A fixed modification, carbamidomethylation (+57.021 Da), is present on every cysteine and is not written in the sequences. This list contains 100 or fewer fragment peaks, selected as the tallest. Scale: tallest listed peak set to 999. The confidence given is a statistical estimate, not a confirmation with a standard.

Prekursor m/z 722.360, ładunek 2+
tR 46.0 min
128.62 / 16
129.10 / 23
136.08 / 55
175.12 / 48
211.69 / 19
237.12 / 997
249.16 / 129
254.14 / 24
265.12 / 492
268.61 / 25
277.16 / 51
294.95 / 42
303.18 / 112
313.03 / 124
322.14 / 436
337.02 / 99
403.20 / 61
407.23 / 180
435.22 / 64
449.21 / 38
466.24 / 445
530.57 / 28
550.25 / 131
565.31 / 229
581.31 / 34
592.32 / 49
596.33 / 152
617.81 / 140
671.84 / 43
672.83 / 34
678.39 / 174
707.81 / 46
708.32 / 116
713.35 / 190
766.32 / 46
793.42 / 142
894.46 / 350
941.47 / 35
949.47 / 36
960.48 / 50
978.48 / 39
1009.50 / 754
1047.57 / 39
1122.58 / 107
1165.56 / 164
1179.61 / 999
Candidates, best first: {"TYGLDTDLVYQR": "secure"}
Molecular formula: C64H98N16O22
Theoretical neutral mass: 1442.7042 Da
Bond coverage: 11 of 11
Residues the ladder does not order: none
What each peak is: [(136.08, "imm(Y)"), (175.12, "y1"), (237.12, "a2"), (265.12, "b2"), (303.18, "y2"), (322.14, "b3"), (407.23, "a4"), (435.22, "b4"), (449.21, "y3-NH3"), (466.24, "y3"), (550.25, "b5"), (565.31, "y4"), (581.31, "y10-H2O^2+"), (671.84, "y11^2+"), (678.39, "y5"), (713.35, "prec-H2O^2+"), (766.32, "b7"), (793.42, "y6"), (894.46, "y7"), (960.48, "b9-H2O"), (978.48, "b9"), (1009.50, "y8"), (1122.58, "y9"), (1179.61, "y10")]

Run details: Origin (species): Homo sapiens. Spectra were acquired by HCD fragmentation.